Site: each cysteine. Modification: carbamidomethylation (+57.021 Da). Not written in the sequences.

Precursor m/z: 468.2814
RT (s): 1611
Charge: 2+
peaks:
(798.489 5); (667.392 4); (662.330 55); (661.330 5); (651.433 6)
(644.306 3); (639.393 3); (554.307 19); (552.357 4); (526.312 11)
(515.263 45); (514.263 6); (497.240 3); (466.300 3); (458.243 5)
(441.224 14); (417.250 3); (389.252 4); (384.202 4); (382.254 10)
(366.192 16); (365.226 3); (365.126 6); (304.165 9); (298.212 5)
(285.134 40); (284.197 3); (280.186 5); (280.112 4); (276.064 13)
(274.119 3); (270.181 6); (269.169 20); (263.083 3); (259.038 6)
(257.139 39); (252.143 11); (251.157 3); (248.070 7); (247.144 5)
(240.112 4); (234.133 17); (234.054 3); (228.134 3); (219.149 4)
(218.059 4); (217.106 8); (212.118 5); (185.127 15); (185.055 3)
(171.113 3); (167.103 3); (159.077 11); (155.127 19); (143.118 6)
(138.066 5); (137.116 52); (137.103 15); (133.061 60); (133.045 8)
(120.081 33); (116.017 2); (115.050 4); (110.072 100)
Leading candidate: HFVGILNK(+8) 99%
Modified residues: a heavy SILAC label on K8; Theoretical neutral mass: 934.5480 Da; Mass error: +0.3 ppm; Cleavages seen: 7 of 7; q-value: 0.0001; Precursor neutral mass: 934.548 Da
Peak identities: {"110.072": "imm. H", "137.116": "y1-18", "285.134": "b2", "257.139": "a2", "120.081": "imm. F", "269.169": "y2", "554.307": "b5", "155.127": "y1", "366.192": "b3-18", "441.224": "b4", "526.312": "a5", "252.143": "y2-17", "382.254": "y3", "304.165": "int FVG", "651.433": "y6", "143.118": "int GI-28", "270.181": "int VGI", "247.144": "int FV", "798.489": "y7", "667.392": "b6", "384.202": "b3", "552.357": "y5", "219.149": "int FV-28", "228.134": "int LN", "171.113": "int GI", "251.157": "y2-18", "365.226": "y3-17", "417.250": "int FVGI", "284.197": "int GIL", "639.393": "a6"}

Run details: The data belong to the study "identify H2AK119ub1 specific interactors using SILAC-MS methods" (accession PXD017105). The sample was taken from Homo sapiens. Sample conditions: strain: HEK293T; material: nuclear extract pull-down; extract: mononucleosome pull-down, in-gel digest; bait: H2AK119ub1 mononucleosome and unmodified H2A mononucleosome mixed. Protein cleavage by trypsin. Mass spectrometer: Q Exactive. Fragmentation method: HCD.